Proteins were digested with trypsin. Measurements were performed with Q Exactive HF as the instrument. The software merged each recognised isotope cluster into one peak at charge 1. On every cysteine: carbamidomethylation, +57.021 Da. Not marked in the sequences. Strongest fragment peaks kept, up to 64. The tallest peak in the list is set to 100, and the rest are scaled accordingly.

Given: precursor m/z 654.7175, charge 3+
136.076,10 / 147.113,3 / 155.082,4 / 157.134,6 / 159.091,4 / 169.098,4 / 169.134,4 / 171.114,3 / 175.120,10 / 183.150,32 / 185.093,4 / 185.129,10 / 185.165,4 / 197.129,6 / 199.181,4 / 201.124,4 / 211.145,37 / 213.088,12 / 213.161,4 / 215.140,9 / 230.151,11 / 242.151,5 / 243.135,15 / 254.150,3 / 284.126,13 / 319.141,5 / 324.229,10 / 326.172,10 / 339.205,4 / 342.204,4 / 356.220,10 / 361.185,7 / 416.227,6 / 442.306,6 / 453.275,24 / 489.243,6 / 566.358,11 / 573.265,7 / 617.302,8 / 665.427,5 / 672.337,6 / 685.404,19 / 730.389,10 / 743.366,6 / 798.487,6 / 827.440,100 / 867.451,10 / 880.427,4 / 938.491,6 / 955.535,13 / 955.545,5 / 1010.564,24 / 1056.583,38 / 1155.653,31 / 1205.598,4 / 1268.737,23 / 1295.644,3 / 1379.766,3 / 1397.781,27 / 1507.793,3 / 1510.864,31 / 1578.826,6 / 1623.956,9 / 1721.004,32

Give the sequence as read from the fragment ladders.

The 3+ precursor at m/z 654.7175 corresponds to a neutral mass of 1961.131 Da.

y ions in order from the C-terminus, measured from water plus a proton (19.018):
y1 175.120: +156.102 = R
y? 361.185: +186.065 = a mass that would fit W, or A + D, or E + G
y? 489.243: +128.058 = a mass that would fit Q, or A + G
y? 617.302: +128.059 = Q
y? 730.389: +113.087 = L/I
y? 827.440: +97.051 = P
y? 955.535: +128.095 = K
y? 1056.583: +101.048 = T
y? 1155.653: +99.070 = V
y? 1268.737: +113.084 = L/I
y? 1397.781: +129.044 = E
y? 1510.864: +113.083 = L/I
y? 1623.956: +113.092 = L/I
y? 1721.004: +97.048 = P
The whole peptide (MH+) lies 241.13 above the last y ion, matching a mass that would fit L/I + Q

b series, N-terminal end first, starting from the mass of a proton (1.007):
b? 242.151: +241.144 = a mass that would fit L/I + Q
b? 339.205: +97.054 = P

Putting the steps together: <gap 241.144>PLLELVTKPLQ<gap 128.058><gap 186.065>R. This is not a full sequence. Read L as L or I.

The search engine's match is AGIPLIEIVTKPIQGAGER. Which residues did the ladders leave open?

The gap of 241.144 is AGI, calculated 241.143.
The gap of 128.058 is GA, calculated 128.059.
The gap of 186.065 is GE, calculated 186.064.
Total: 1961.131 Da calculated, 1961.131 Da from the precursor.

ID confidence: 99%
What each peak is:
171.114  internal GI
175.120  y1
183.150  internal IP-CO
185.165  internal IV-CO
201.124  internal VT
211.145  internal IP
213.161  internal IV
215.140  internal IE-CO
230.151  internal TK
242.151  b3
243.135  internal IE
324.229  internal IPL
339.205  b4
342.204  internal EIV
356.220  internal LIE
361.185  y3
442.306  internal IVTK
453.275  internal PLIE
489.243  y5
566.358  internal PLIEI
617.302  y6
665.427  internal PLIEIV
730.389  y7
827.440  y8
955.535  y9
1056.583  y10
1155.653  y11
1268.737  y12
1379.766  y13-H2O
1397.781  y13
1510.864  y14
1623.956  y15
1721.004  y16